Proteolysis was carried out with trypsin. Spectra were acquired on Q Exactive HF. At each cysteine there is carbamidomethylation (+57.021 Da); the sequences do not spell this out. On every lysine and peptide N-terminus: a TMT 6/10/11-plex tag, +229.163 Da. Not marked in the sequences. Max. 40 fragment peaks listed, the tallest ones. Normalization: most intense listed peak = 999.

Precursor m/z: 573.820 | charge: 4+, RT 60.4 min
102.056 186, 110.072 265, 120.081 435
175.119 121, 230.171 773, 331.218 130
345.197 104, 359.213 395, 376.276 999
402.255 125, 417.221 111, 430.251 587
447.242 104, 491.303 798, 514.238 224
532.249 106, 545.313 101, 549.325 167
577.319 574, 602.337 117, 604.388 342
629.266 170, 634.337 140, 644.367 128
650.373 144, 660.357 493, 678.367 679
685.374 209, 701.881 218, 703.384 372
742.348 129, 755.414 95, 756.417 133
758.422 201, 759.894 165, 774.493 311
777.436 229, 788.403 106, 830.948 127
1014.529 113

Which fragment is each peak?
m/z 376.28: y1+ +K
m/z 491.30: y2+ +D
m/z 604.39: y3+ +I
m/z 774.49: y5+ +GI
m/z 644.37: y9++
m/z 701.88: y10++ +D
m/z 758.42: y11++ +I
m/z 359.21: b1+ +E
m/z 430.25: b2+ +A
m/z 577.32: b3+ +F
m/z 678.37: b4+ +T
m/z 777.44: b5+ +V
m/z 759.89: b11++
m/z 788.40: b12++ +G
m/z 660.36: b4-H2O+
m/z 331.22: a1+
m/z 402.26: a2+
m/z 549.33: a3+
m/z 650.37: a4+
m/z 514.24: int(DQNR)
m/z 102.06: imm E
m/z 120.08: imm F
m/z 230.17: whole tag

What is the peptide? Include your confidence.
{"EAFTVIDQNRDGIIDK": "99%"}